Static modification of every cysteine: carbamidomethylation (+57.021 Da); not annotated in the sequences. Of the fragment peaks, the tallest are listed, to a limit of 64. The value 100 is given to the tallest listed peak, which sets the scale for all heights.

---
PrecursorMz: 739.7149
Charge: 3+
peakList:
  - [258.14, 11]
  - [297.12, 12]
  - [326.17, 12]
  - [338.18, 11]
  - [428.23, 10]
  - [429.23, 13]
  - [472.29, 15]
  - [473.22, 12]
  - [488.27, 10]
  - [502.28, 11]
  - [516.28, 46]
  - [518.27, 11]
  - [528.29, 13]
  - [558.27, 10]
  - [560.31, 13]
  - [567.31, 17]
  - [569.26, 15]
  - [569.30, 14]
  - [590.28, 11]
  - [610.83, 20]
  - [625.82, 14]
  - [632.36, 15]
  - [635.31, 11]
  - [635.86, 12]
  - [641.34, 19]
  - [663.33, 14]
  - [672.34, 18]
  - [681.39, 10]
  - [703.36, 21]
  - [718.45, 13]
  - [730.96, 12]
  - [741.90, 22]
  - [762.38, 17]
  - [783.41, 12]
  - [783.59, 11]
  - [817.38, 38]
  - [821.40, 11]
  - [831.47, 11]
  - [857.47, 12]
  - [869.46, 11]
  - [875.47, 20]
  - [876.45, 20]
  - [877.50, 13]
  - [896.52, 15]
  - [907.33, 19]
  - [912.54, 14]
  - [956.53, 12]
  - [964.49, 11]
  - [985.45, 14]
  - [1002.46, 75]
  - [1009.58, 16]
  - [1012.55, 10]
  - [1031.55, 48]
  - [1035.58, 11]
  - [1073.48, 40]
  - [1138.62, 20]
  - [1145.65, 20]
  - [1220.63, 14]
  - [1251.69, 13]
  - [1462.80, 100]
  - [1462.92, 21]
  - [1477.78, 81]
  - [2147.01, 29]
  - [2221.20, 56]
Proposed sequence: NQAK(+86.04)FSLVGIAGQDLNEGNR, probability 40% / other, probability 60%
Precursor neutral mass: 2216.123 Da
Fragment matches: 297.12 [b3-NH3], 338.18 [b5^2], 429.23 [b7-H2O^2], 473.22 [y8^2], 516.28 [b9^2], 528.29 [b4], 663.33 [y13-NH3^2], 762.38 [b6], 817.38 [y7], 857.47 [b7-H2O], 875.47 [b7], 956.53 [b8-H2O], 985.45 [y9-NH3], 1002.46 [y9], 1031.55 [b9], 1073.48 [y10]

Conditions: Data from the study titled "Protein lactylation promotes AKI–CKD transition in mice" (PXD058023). Source organism: Mus musculus. Sample conditions: material: kidney. Enzymatic digestion was performed using trypsin. The experiment used timsTOF Pro as its mass spectrometer. Fragment m/z values are singly charged equivalents where a charge could be assigned, and as recorded otherwise.